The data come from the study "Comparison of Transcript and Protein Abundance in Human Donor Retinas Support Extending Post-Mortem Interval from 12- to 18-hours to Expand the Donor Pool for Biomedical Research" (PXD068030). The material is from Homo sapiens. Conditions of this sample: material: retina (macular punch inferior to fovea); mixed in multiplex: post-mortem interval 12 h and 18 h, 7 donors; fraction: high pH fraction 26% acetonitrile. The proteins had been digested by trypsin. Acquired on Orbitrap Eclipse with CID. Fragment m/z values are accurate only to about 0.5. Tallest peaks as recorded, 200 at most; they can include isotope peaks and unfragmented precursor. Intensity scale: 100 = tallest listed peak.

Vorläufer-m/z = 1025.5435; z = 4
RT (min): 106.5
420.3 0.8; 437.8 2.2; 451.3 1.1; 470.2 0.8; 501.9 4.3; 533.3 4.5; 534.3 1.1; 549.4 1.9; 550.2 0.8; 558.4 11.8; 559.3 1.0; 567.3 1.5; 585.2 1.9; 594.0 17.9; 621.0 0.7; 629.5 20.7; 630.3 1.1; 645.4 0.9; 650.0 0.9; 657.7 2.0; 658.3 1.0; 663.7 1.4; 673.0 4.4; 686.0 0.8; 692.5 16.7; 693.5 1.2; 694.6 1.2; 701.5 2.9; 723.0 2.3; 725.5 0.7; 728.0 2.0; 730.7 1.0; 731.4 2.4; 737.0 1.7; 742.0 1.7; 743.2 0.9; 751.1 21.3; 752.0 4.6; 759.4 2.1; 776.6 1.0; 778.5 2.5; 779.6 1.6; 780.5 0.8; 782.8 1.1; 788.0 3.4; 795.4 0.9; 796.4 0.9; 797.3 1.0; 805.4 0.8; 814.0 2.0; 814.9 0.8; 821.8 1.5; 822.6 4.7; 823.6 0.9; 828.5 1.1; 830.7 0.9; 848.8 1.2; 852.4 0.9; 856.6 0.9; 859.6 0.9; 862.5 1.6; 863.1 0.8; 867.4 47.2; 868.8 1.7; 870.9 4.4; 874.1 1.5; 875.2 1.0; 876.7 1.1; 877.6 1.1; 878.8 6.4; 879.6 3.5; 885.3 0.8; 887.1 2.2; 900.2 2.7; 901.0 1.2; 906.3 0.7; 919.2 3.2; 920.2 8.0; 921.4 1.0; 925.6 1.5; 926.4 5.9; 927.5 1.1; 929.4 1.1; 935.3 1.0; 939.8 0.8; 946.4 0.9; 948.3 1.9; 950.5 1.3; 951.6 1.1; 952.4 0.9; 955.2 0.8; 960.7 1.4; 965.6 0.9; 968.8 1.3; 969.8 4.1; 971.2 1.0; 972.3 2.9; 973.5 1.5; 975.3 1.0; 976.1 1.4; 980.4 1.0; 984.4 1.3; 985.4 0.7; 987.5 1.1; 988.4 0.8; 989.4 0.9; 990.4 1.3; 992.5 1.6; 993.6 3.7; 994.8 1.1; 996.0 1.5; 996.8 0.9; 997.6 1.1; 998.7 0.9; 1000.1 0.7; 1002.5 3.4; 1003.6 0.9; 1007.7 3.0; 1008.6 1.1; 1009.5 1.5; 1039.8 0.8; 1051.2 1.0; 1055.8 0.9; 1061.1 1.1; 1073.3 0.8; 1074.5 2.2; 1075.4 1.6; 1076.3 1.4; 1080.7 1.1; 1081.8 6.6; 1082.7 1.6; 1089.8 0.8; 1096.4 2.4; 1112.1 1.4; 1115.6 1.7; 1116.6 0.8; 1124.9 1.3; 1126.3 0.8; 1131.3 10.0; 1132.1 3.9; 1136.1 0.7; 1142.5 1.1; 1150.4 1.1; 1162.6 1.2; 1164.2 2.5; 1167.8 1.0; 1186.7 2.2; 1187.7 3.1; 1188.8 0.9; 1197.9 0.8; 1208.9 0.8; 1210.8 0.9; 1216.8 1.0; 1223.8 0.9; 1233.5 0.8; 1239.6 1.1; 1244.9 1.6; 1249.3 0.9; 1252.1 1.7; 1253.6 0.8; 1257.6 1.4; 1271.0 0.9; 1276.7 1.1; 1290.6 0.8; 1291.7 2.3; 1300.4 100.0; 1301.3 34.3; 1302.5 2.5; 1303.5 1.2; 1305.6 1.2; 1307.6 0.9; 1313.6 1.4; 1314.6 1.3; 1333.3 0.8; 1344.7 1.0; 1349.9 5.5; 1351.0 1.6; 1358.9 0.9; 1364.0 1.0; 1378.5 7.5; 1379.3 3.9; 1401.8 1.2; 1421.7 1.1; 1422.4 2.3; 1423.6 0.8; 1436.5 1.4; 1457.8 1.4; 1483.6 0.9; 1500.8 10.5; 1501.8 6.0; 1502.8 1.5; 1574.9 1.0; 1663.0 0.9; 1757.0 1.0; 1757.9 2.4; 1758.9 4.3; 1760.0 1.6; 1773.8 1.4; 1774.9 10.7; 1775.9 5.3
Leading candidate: (+304.21)-DLPEDQLAASGVPQLVEPVLWDYTADLDVHGK(+304.21)
Assignment confidence: near certain, 99%
Molecular formula: C173[13C]14H290N40[15N]4O58; Calculated mass: 4098.1447 Da; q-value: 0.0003; Protein match: Hexosaminidase D (HEXD, Q8WVB3); Position in protein: 203-234; Organism: Homo sapiens
Interpreted peaks:
- y(20)++, 1300.4
- y(20)+++, 867.4
- b(12)++, 751.1
- b(9)++, 629.5
- b(8)++, 594.0
- b(11)-H2O++, 692.5
- b(7)++, 558.4
- y(30)-H2O++, 1774.9
- b(12), 1500.8
- y(17)++, 1131.3
- b(15)++, 920.2
- y(22)++, 1378.5
- y(16)++, 1081.8
- b(12) iso1, 1501.8
- y(21)++, 1349.9
- b(2), 533.3
- b(16)++, 969.8
- b(6), 1002.5
- y(18)++, 1187.7
- a(4), 731.4
- b(8), 1186.7
- b(4), 759.4
- b(2) iso1, 534.3
- b(6) iso1, 1003.6